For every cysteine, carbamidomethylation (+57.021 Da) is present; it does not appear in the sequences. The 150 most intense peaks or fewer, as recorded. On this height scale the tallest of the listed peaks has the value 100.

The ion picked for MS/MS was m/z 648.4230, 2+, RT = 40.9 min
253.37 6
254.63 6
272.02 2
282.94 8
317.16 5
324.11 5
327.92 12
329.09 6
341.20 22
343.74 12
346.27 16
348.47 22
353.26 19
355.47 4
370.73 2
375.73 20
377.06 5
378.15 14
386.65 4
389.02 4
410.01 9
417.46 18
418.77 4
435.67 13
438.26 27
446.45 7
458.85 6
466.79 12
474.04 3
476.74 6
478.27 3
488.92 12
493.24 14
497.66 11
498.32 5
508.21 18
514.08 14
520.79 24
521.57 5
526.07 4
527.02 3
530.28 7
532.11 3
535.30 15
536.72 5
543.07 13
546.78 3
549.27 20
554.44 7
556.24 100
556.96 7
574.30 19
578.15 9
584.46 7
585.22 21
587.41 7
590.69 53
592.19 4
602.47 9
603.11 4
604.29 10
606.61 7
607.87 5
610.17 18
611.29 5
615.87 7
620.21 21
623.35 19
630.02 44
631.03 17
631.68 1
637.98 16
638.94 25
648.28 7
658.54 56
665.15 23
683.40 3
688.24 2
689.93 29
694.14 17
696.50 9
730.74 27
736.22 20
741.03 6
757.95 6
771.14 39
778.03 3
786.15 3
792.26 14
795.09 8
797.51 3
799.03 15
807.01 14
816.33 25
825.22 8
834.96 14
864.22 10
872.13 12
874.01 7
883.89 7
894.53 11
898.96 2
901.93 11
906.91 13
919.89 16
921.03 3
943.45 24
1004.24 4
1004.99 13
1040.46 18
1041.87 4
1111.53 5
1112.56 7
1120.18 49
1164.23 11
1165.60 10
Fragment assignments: 602.47 (y5+), 943.45 (y8+), 520.79 (y9++), 556.24 (y10++), 353.26 (b4+), 584.46 (y5-H2O+), 438.26 (a5+)
Candidate: LAAPLDLLITKK (probable)
Modified residues: none
Formula: C61H110N14O16
Protein match: Putative phosphoribosyltransferase (C8U37_1052, A0A2T5IMQ7)
Location: 45-56
Organism: Trichococcus patagoniensis
Measured neutral mass: 1294.831 Da
Residues the ladder does not order: L1-A2, L5-L7, L8-K12

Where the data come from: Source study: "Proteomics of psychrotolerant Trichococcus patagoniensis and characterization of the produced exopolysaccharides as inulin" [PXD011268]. The sample was taken from Trichococcus patagoniensis. Recorded for this sample: strain: DSM 18806T; material: cells; treatment: growth at 0 °C; extract: French press lysate, in-gel tryptic digest; fraction: gel slice d. Cleaved with trypsin. The fragmentation method was CID, and the measurements were made on LTQ Orbitrap. The fragment scans are low resolution (about ±0.5 m/z).